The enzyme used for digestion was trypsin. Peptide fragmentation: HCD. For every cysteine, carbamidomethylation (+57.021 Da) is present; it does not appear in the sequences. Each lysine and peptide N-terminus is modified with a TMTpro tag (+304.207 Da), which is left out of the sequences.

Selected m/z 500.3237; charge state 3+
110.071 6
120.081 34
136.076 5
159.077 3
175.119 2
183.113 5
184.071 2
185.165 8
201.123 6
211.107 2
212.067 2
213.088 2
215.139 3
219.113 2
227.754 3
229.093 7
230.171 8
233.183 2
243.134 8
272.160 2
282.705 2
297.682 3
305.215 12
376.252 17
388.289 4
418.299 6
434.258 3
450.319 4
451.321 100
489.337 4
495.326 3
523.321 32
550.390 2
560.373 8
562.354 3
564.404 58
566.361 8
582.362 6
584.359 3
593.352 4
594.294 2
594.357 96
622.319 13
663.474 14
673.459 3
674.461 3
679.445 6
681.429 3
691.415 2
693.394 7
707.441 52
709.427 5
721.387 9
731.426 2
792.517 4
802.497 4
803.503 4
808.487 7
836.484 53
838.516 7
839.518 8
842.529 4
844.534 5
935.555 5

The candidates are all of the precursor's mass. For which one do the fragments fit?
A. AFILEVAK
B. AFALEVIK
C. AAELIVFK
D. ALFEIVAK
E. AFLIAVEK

Option: B; peptide: AFALEVIK. Matches (b and y ions) = 4 for A, 12 for B, 4 for C, 4 for D and 4 for E.

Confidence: secure, 99%
Peak annotations: 451.321 (y_1); 594.357 (b_3); 564.404 (y_2); 836.484 (b_5); 707.441 (b_4); 120.081 (immonium F); 523.321 (b_2); 376.252 (b_1); 663.474 (y_3); 305.215 (whole tag); 243.134 (LE internal); 566.361 (a_3); 808.487 (a_5); 679.445 (a_4); 935.555 (b_6); 792.517 (y_4); 562.354 (y_7++); 495.326 (a_2); 215.139 (LE-CO internal); 282.705 (y_2++); 219.113 (FA internal)